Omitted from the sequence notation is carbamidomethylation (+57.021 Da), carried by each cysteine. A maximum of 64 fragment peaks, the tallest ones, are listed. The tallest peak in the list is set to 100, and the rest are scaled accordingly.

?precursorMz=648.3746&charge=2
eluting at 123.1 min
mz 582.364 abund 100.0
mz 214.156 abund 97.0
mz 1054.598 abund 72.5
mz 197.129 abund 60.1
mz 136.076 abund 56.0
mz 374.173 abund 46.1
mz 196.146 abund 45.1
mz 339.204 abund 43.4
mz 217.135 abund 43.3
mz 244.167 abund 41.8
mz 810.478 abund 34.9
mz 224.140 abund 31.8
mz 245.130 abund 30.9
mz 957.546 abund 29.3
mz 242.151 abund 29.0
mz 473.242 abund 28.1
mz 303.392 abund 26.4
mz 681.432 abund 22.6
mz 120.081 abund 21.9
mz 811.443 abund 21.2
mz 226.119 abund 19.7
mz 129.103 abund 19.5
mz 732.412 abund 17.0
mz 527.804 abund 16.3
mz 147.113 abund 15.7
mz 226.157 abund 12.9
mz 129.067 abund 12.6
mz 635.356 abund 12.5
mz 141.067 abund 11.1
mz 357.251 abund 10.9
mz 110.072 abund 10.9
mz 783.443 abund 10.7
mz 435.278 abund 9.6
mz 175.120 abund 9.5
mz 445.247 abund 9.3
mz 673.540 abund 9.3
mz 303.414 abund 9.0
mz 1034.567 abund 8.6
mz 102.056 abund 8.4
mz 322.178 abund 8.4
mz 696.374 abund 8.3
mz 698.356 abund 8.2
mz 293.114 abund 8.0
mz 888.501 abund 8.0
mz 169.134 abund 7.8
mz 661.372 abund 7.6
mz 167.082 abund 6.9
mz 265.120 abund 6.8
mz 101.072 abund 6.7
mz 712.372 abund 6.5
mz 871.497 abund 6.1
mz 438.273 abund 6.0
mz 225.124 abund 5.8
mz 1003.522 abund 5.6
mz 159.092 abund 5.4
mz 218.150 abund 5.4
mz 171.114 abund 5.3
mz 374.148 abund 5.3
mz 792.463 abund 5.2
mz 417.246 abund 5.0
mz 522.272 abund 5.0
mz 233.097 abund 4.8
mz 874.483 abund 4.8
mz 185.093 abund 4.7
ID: QLPFEVPQLPK
How sure: confident
PTMs: none | Calculated mass: 1294.7285 Da | Precursor error: +4.7 ppm | Matched intensity: 73% | Cleavages seen: 9 of 10 | From protein: MICOS complex subunit MIC13 homolog QIL1 (QIL1, Q9VVH3) | Location: 52-62 | Observed mass: 1294.735 Da
Interpreted peaks:
m/z 582.36: y5
m/z 214.16: a2
m/z 1054.60: y9
m/z 197.13: internal VP
m/z 374.17: internal PFE
m/z 339.20: b3
m/z 217.14: internal PF-CO
m/z 244.17: y2
m/z 810.48: y7
m/z 224.14: b2-H2O
m/z 245.13: internal PF
m/z 957.55: y8
m/z 242.15: b2
m/z 473.24: internal PFEV
m/z 681.43: y6
m/z 120.08: immonium F
m/z 811.44: b7
m/z 226.12: internal PQ
m/z 129.10: y1-H2O
m/z 527.80: y9^2+
m/z 147.11: y1
m/z 226.16: y2-H2O
m/z 357.25: y3
m/z 783.44: a7
m/z 1034.57: b9-H2O
m/z 102.06: immonium E
m/z 322.18: b3-NH3
m/z 696.37: b6-H2O
m/z 698.36: internal PFEVPQ
m/z 169.13: internal VP-CO
m/z 101.07: a1
m/z 438.27: internal VPQL
m/z 225.12: b2-NH3
m/z 792.46: y7-H2O

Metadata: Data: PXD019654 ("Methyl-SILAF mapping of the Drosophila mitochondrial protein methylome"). Species: Drosophila melanogaster. Digestion was done with trypsin. How were the ions fragmented? By HCD.